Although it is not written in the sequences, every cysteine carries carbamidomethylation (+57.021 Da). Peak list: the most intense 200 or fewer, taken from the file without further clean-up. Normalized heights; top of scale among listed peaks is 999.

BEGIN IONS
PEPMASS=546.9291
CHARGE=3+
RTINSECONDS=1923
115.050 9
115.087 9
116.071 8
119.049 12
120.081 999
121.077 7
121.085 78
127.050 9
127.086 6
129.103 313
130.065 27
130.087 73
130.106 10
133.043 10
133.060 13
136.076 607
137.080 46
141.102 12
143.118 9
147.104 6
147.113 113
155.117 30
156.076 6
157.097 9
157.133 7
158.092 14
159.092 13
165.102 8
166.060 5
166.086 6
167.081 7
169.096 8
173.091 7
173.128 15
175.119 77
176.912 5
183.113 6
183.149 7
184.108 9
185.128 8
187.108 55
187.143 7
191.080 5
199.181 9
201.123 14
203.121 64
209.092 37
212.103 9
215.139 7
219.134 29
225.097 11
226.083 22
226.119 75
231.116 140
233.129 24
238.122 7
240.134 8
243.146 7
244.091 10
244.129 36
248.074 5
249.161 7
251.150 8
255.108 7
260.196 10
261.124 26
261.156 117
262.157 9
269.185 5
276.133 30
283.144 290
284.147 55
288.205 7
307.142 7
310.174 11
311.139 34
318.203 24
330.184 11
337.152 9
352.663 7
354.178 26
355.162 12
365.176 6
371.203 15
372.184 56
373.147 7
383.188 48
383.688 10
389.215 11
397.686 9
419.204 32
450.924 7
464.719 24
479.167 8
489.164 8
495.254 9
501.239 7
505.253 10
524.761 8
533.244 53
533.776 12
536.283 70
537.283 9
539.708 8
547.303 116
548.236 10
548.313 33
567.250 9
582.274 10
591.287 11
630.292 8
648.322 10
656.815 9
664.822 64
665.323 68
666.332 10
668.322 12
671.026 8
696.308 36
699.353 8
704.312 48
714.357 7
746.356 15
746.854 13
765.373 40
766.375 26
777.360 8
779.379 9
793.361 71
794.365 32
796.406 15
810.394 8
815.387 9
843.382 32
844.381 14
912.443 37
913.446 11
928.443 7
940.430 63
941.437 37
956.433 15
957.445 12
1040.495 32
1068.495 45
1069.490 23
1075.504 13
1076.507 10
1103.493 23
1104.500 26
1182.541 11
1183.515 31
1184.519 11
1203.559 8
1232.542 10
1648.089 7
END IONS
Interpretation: FYFDRNPYFQNK (confidence 99%)
Chemical formula: C79H103N19O20
Error: +1.7 ppm
Bonds covered: 11 of 11
Protein: Testis-specific Y-encoded-like protein 5 (TSPYL5, Q86VY4)
Precursor neutral mass: 1637.765 Da
Stretches of unproven order: none
Assignments:
mz,ion
147.113,y1
261.156,y2
389.215,y3
536.283,y4
699.353,y5
796.406,y6
533.776,y8^2+
591.287,y9^2+
664.822,y10^2+
746.356,y11^2+
311.139,b2
365.176,b5^2+
843.382,b6
940.430,b7
1103.493,b8
129.103,y1-H2O
130.087,y1-NH3
243.146,y2-H2O
244.129,y2-NH3
371.203,y3-H2O
372.184,y3-NH3
779.379,y6-NH3
1232.542,b9-H2O
283.144,a2
815.387,a6
912.443,a7
1075.504,a8
184.108,NP-CO internal
212.103,NP internal
233.129,PY-CO internal
261.124,PY internal
276.133,FQ internal
419.204,FDR internal
533.244,FDRN internal
120.081,Imm-F
136.076,Imm-Y
121.085,Imm-F M+1
130.106,y1-H2O M+1
137.080,Imm-Y M+1
262.157,y2 M+1
284.147,a2 M+1
537.283,y4 M+1
665.323,y10^2+ M+1
746.854,y11^2+ M+1
844.381,b6 M+1
913.446,a7 M+1
941.437,b7 M+1
1076.507,a8 M+1
1104.500,b8 M+1

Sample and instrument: organism=Homo sapiens. Sample conditions: material: lung tissue; clinical group: lung squamous cell carcinoma tumor; method: label-free LC-MS/MS, Q Exactive, basic reversed-phase fractionation; fraction: bRPLC fraction 11. Proteolysis: trypsin. Dissociation method: HCD.